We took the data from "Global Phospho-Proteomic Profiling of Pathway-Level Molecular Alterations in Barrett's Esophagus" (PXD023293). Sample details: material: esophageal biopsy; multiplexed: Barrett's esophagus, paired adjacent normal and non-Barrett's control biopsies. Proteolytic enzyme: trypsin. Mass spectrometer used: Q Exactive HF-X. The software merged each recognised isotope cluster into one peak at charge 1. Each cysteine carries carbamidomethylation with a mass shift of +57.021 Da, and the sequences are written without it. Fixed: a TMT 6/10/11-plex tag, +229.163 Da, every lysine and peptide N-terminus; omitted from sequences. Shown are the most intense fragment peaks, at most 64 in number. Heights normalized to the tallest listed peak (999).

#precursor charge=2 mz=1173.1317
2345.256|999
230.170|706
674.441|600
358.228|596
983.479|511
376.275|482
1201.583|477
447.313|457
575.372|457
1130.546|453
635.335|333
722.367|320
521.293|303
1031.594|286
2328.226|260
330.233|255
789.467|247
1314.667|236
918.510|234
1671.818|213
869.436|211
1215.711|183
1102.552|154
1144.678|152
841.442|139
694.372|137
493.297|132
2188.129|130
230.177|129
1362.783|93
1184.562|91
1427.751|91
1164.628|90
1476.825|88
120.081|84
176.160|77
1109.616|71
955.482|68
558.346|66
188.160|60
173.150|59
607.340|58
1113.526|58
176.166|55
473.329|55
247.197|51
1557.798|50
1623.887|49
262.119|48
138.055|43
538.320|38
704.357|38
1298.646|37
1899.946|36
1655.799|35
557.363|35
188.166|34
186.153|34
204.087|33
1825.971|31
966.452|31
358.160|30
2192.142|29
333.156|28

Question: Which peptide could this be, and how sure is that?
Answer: QYNSFNFALLEDVQAK [0.99]

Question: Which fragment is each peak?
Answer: 120.08 is imm F, 230.17 is whole tag, 262.12 is int FN, 330.23 is a(1), 333.16 is int NFA, 358.16 is int LED, 358.23 is b(1), 376.28 is y(1), 447.31 is y(2), 493.30 is a(2), 521.29 is b(2), 557.36 is y(3)-H2O, 558.35 is y(3)-NH3, 575.37 is y(3), 607.34 is a(3), 635.34 is b(3), 674.44 is y(4), 694.37 is a(4), 704.36 is b(4)-H2O, 722.37 is b(4), 789.47 is y(5), 841.44 is a(5), 869.44 is b(5), 918.51 is y(6), 955.48 is a(6), 966.45 is b(6)-NH3, 983.48 is b(6), 1031.59 is y(7), 1102.55 is a(7), 1113.53 is b(7)-NH3, 1130.55 is b(7), 1144.68 is y(8), 1184.56 is b(8)-NH3, 1201.58 is b(8), 1215.71 is y(9), 1314.67 is b(9), 1362.78 is y(10), 1427.75 is b(10), 1476.83 is y(11), 1623.89 is y(12), 1671.82 is b(12), 2345.26 is parent

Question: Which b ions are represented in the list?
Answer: b1, b2, b3, b4, b5, b6, b7, b8, b9, b10 and b12.